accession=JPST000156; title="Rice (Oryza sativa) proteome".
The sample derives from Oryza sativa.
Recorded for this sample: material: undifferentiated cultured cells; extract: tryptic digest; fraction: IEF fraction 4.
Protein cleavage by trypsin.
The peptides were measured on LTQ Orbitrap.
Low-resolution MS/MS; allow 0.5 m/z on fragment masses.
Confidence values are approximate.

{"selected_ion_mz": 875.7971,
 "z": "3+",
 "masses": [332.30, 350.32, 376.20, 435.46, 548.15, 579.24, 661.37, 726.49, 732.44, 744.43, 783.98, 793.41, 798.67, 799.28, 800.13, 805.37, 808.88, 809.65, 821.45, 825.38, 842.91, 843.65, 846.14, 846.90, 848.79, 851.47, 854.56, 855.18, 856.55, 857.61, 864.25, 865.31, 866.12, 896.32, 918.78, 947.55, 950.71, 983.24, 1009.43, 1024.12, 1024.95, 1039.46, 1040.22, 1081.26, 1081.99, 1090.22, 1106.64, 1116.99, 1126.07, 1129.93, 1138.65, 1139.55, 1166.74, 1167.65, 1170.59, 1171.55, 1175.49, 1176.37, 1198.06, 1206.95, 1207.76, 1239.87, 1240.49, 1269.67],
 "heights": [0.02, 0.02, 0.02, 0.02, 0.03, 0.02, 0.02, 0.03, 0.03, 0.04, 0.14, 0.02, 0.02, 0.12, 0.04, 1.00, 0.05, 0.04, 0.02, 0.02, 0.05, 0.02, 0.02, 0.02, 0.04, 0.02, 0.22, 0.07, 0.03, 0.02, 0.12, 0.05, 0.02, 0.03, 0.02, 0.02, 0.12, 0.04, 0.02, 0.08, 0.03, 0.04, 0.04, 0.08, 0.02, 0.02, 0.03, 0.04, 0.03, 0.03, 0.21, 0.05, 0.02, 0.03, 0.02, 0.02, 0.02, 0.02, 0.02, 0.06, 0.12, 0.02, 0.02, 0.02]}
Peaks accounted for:
mz,ion
376.20,y3
661.37,y6
732.44,y7
1170.59,y11
744.43,y14^2
808.88,y15^2
950.71,y18^2
1024.12,y19^2
805.37,y22^3
726.49,b6
896.32,b8
947.55,b17^2
983.24,b18^2
1039.46,b19^2
1090.22,b20^2
799.28,y22-H2O^3
1138.65,b10 or y21^2
1171.55,y11 M+1
Putative peptide: VIHDNFGIIEGLM[Oxidation]TTVHAITATQK [firm, 99%]
Chemical formula: C116H189N31O36S | Monoisotopic mass: 2624.3632 Da | Error: +2.4 ppm | Explained intensity: 51% | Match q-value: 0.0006 | Neutral mass: 2624.369 Da | Residues whose order the peaks leave open: V1-I2, H3-N5, G7-I8, G11-M13, T14-H17, T22-K24